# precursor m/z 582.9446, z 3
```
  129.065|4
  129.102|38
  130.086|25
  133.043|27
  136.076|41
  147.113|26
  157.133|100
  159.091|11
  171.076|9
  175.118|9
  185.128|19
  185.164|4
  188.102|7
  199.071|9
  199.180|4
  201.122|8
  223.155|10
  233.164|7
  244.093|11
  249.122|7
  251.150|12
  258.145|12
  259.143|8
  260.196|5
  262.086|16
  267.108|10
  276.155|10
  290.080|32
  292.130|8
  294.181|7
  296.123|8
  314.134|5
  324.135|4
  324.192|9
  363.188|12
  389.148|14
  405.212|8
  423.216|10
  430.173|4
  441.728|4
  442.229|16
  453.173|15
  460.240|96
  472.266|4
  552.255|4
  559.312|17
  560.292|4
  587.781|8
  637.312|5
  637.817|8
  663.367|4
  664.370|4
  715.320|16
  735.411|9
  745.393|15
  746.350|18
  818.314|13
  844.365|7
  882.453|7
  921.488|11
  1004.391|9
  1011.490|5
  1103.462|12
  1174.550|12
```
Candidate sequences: {"ALC[Carbamidomethyl]EVYEHWVPSEK": "99%"}
Molecular formula: C79H115N19O24S | Backbone bonds with an ion: 11 of 13 | Neutral mass: 1745.812 Da | Stretches of unproven order: A1-L2, C3-E4
What each peak is:
```
  129.065|4 = ?
  129.102|38 = y1-H2O
  130.086|25 = y1-NH3
  133.043|27 = imm. C(cam)
  136.076|41 = imm. Y
  147.113|26 = y1
  157.133|100 = a2
  159.091|11 = imm. W
  171.076|9 = ?
  175.118|9 = ?
  185.128|19 = b2
  185.164|4 = ?
  188.102|7 = ?
  199.071|9 = ?
  199.180|4 = ?
  201.122|8 = ?
  223.155|10 = ?
  233.164|7 = ?
  244.093|11 = ?
  249.122|7 = ?
  251.150|12 = ?
  258.145|12 = y2-H2O
  259.143|8 = ?
  260.196|5 = ?
  262.086|16 = internal C[Carbamidomethyl]E-CO
  267.108|10 = internal EH
  276.155|10 = y2
  290.080|32 = internal C[Carbamidomethyl]E
  292.130|8 = ?
  294.181|7 = ?
  296.123|8 = internal PSE-H2O
  314.134|5 = internal PSE
  324.135|4 = ?
  324.192|9 = ?
  363.188|12 = y3
  389.148|14 = internal C[Carbamidomethyl]EV
  405.212|8 = ?
  423.216|10 = internal HWV
  430.173|4 = internal YEH
  441.728|4 = y7++
  442.229|16 = y4-H2O
  453.173|15 = ?
  460.240|96 = y4
  472.266|4 = ?
  552.255|4 = internal EHWV
  559.312|17 = y5
  560.292|4 = ?
  587.781|8 = y9++
  637.312|5 = y10++
  637.817|8 = ?
  663.367|4 = ?
  664.370|4 = ?
  715.320|16 = ?
  735.411|9 = ?
  745.393|15 = y6
  746.350|18 = ?
  818.314|13 = ?
  844.365|7 = ?
  882.453|7 = y7
  921.488|11 = ?
  1004.391|9 = ?
  1011.490|5 = y8
  1103.462|12 = ?
  1174.550|12 = y9
```

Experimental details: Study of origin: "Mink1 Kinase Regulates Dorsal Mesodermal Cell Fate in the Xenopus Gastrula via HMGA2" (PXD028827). The sample analysed here came from Xenopus tropicalis. Recorded for this sample: material: whole embryo lysate, soluble fraction; genotype: wild type; treatment: uninjected control; time: stage 11.5. Which instrument? LTQ Orbitrap Elite.